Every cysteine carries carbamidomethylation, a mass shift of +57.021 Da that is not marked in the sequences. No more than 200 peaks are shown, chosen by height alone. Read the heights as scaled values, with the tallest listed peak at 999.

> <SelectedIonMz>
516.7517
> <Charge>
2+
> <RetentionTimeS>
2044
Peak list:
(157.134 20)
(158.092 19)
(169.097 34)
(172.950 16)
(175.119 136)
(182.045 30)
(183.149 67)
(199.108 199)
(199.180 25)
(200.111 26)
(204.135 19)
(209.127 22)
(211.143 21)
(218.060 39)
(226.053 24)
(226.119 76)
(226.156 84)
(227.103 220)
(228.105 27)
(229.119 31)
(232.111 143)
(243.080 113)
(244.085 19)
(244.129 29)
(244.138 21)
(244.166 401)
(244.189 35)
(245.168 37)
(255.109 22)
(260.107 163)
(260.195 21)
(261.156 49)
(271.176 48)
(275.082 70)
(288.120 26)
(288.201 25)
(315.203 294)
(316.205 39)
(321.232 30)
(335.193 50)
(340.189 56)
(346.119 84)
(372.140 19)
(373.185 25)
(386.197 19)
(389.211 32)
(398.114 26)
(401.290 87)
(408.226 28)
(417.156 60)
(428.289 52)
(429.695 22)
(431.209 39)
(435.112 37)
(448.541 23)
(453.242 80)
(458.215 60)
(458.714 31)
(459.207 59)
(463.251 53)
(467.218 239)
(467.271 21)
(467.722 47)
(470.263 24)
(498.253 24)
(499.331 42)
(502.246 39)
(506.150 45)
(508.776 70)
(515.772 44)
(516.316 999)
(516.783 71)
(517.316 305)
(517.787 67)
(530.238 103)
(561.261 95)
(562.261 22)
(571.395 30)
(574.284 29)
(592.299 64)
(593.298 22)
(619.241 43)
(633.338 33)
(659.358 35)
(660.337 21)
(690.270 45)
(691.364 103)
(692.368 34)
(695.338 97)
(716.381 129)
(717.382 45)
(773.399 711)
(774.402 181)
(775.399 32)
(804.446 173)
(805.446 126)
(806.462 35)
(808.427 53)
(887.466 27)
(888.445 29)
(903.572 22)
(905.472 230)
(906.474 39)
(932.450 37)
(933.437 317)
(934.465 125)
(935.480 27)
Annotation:
773.399 → y8
244.166 → y2
933.437 → y9
315.203 → y3
467.218 → y9²⁺
774.402 → y8 isotope
260.107 → b2
232.111 → a2
716.381 → y7
226.156 → y2-H2O
346.119 → int(GGCA)
275.082 → int(CGG)
428.289 → y4
467.722 → y9²⁺ isotope
717.382 → y7 isotope
499.331 → y5
316.205 → y3 isotope
435.112 → int(CGGC)
245.168 → y2 isotope
659.358 → y6
775.399 → y8 2nd isotope
Proposed sequence: VCGGCAIAPK (prob. 99%)
Modified residues: only the fixed ones | Formula: C42H73N13O13S2 | Theoretical neutral mass: 1031.4892 Da | Explained intensity: 36% | Order not shown by the fragments: P9-K10

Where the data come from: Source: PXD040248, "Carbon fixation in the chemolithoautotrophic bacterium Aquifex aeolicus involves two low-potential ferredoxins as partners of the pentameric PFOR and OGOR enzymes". Sample from Aquifex aeolicus. Experimental condition: strain: VF5; material: cells; medium: SME mineral medium with thiosulfate under H2/CO2; time: late exponential phase; extract: total protein extract (5% SDS), S-Trap digestion. The proteins had been digested by trypsin. Instrument = Q Exactive; fragmentation = HCD.